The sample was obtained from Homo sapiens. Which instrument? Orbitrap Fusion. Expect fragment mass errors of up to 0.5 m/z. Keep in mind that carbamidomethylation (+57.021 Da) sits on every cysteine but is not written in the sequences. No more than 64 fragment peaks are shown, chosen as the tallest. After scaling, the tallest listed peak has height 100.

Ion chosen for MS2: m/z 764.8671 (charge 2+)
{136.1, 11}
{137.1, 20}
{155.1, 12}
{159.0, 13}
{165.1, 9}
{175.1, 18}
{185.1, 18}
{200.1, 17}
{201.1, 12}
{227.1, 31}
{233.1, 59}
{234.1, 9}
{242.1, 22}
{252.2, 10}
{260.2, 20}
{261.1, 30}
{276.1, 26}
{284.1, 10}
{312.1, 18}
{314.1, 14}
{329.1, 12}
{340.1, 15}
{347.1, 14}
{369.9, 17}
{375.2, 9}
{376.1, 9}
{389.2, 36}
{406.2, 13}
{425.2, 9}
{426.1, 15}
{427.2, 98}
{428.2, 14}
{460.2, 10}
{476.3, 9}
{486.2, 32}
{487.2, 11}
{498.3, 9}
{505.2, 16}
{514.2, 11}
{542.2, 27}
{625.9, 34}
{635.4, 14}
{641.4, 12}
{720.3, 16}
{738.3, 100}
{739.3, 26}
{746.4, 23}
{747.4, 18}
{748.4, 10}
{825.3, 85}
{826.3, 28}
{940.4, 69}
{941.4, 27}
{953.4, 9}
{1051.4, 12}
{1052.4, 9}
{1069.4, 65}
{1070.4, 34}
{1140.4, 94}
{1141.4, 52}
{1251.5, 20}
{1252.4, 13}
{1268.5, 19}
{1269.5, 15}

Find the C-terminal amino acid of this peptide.
Residue: arginine (R).

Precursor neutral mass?
Mass (neutral) 1527.720 Da, computed as (m/z − 1.00728) × 2.

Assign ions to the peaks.
185.1 [y1] | 242.1 [y2] | 427.2 [y4] | 542.2 [y5] | 738.3 [y7] | 369.9 [y7(2+)] | 825.3 [y8] | 940.4 [y9] | 1069.4 [y10] | 1140.4 [y11] | 1268.5 [y12] | 261.1 [b2] | 389.2 [b3] | 460.2 [b4] | 720.3 [y7-H2O] | 1051.4 [y10-H2O] | 1251.5 [y12-NH3] | 625.9 [y12-H2O(2+)] | 233.1 [a2] | 428.2 [y4 M+1] | 739.3 [y7 M+1] | 826.3 [y8 M+1] | 941.4 [y9 M+1] | 1070.4 [y10 M+1] | 1141.4 [y11 M+1] | 1252.4 [y12-NH3 M+1] | 1269.5 [y12 M+1]

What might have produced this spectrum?
LFQAEDSPVDGQGR(+10.01) (prob. 99%)

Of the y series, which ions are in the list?
y1, y2, y4, y5, y7, y8, y9, y10, y11 and y12.

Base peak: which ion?
The ion y7 accounts for m/z 738.3: the last 7 residues (PVDGQGR), charge 1+.

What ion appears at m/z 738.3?
m/z 738.3 corresponds to y7, i.e. the last 7 residues (PVDGQGR), charge 1+.